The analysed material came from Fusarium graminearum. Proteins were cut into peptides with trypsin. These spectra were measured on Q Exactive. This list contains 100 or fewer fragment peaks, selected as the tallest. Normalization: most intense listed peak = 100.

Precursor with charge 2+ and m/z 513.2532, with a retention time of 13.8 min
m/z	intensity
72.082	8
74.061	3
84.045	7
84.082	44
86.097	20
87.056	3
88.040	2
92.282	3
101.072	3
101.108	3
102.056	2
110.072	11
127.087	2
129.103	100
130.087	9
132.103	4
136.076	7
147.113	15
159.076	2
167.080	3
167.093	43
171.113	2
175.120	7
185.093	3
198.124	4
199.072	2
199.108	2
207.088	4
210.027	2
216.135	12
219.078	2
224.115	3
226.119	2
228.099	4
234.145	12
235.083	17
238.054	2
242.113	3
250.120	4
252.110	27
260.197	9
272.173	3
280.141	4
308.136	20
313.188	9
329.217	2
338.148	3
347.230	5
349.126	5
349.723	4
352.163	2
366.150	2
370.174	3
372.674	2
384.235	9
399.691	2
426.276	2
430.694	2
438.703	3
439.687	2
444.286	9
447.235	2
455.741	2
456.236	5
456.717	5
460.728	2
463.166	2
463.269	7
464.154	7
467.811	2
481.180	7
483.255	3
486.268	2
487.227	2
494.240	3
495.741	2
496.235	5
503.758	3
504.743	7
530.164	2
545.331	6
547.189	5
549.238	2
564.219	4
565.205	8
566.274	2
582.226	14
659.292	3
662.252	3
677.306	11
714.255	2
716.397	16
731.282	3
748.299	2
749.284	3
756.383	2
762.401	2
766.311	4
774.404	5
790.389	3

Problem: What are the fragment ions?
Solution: imm. T at 74.061; imm. K-NH3 at 84.082; imm. L/I at 86.097; a1 at 87.056; imm. D at 88.040; imm. K at 101.108; imm. H at 110.072; y1 at 132.103; a2 at 224.115; b2-NH3 at 235.083; b2 at 252.110; y2 at 260.197; internal PSK at 313.188; y3-H2O at 329.217; y3 at 347.230; b3-NH3 at 349.126; b3 at 366.150; y4-H2O at 426.276; b8-H2O(2+) at 438.703; y4 at 444.286; y8-H2O(2+) at 447.235; y8(2+) at 456.236; b4-H2O at 463.166; b4-NH3 at 464.154; b4 at 481.180; prec-NH3(2+) at 504.743; y5 at 545.331; b5-H2O at 564.219; b5-NH3 at 565.205; b5 at 582.226; b6-NH3 at 662.252; b7-H2O at 748.299; b7-NH3 at 749.284; y7-H2O at 756.383; b7 at 766.311; y7 at 774.404

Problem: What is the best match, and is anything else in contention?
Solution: NHNDTPSKL
How sure: 0.99